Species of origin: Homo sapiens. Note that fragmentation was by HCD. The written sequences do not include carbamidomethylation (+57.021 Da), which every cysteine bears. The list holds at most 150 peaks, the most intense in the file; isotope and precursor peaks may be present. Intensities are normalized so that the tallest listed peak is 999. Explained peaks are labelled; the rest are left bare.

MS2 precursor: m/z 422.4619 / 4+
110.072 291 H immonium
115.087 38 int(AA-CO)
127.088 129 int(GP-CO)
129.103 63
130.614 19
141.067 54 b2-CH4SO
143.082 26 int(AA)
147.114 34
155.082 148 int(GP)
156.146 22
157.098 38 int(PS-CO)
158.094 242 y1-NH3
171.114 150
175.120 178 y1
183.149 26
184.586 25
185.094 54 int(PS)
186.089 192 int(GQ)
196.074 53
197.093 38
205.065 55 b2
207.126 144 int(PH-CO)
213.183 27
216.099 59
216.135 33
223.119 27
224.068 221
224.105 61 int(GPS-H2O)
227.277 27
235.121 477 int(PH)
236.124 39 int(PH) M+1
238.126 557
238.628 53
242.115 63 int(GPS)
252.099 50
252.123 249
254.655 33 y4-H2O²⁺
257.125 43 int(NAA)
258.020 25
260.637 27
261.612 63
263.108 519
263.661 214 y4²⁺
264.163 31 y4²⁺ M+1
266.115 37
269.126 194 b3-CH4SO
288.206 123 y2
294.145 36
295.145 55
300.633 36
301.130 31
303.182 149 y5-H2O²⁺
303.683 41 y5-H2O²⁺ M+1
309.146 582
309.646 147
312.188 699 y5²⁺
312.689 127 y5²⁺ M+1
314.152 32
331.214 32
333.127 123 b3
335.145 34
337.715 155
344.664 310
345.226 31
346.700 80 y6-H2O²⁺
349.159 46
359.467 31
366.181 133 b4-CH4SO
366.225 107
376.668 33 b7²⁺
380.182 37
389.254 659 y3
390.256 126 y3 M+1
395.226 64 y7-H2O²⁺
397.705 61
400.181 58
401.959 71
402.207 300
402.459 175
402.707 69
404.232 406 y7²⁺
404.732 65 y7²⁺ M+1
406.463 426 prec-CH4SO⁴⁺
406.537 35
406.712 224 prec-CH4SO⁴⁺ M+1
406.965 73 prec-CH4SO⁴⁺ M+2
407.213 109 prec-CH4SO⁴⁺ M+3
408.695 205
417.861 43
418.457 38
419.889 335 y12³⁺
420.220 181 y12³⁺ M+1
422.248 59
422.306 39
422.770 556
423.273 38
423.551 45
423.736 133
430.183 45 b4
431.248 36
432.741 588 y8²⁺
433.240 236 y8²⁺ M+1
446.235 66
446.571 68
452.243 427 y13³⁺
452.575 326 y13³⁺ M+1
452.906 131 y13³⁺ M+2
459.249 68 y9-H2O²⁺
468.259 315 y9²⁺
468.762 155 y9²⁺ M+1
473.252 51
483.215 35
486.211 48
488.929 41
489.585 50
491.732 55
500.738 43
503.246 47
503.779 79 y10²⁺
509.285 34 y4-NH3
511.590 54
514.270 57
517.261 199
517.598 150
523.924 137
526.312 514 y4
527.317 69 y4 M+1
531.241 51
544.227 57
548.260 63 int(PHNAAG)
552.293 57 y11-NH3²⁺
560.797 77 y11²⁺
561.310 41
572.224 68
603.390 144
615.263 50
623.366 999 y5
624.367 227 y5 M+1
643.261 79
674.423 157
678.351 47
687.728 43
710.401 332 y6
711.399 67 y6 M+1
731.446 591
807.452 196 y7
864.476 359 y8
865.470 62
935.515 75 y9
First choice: M(+15.99)GQPHNAAGPSPHTLR
ID confidence: almost certain
Formula: C70H111N25O22S
Error: +7.6 ppm
Cleavages seen: 14 of 15
From protein: Rho GTPase-activating protein 17 (ARHGAP17, Q68EM7)
Taxon: Homo sapiens
Precursor neutral mass: 1685.818 Da
Order taken from the database: M1-G2